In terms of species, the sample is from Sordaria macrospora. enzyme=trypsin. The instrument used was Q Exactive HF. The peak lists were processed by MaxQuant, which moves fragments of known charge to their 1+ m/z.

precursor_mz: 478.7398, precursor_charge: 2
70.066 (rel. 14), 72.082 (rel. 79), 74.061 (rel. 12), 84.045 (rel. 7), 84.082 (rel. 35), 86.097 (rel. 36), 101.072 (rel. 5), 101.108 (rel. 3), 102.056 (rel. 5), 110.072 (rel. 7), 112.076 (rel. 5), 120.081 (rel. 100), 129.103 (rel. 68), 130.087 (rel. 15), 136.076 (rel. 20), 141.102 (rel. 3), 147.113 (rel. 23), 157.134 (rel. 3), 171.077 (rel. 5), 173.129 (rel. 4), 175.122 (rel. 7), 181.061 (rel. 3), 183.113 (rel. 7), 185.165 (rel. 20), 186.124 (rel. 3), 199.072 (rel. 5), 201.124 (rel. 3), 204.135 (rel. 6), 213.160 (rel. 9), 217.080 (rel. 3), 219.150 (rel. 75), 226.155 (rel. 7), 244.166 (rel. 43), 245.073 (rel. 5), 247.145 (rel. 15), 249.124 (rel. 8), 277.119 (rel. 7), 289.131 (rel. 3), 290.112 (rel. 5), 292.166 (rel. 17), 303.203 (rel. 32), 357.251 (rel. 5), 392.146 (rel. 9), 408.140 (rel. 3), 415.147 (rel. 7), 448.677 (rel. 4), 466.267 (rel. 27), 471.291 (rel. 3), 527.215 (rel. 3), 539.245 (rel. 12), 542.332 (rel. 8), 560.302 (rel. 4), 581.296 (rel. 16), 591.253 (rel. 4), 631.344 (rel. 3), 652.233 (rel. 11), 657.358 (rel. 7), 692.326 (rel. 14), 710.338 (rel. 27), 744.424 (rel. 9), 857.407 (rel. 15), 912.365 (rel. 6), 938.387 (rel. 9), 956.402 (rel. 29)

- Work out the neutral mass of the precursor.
  955.465 Da [(m/z − 1.00728) × 2].

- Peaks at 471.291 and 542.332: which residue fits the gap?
  The distance between the peaks is 71.041, which fits the residue mass of alanine (A), 71.037.

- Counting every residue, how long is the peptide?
  9 amino acid residues.

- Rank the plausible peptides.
  1) [Gln->pyro-Glu]-QSTDANLPK 99%

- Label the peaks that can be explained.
  147.113  y1 +K
244.166  y2 +P
357.251  y3 +L
471.291  y4 +N
542.332  y5 +A
657.358  y6 +D
199.072  b2 +[Gln->pyro-Glu]-QS
415.147  b4 +TD
129.103  y1-18
130.087  y1-17
226.155  y2-18
181.061  b2-18
84.045  a1
171.077  a2
70.066  Imm-P
74.061  Imm-T
84.082  Imm-K-17
86.097  Imm-L/I
101.072  Imm-Q
101.108  Imm-K

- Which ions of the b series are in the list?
  b2 and b4.

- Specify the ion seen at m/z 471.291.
  The ion y4 gives the peak at m/z 471.291; it corresponds to the last 4 residues (NLPK), charge 1+.

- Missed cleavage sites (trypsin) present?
  Zero.

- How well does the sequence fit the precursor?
  Error +4.1 ppm vs. calculated m/z 478.7378.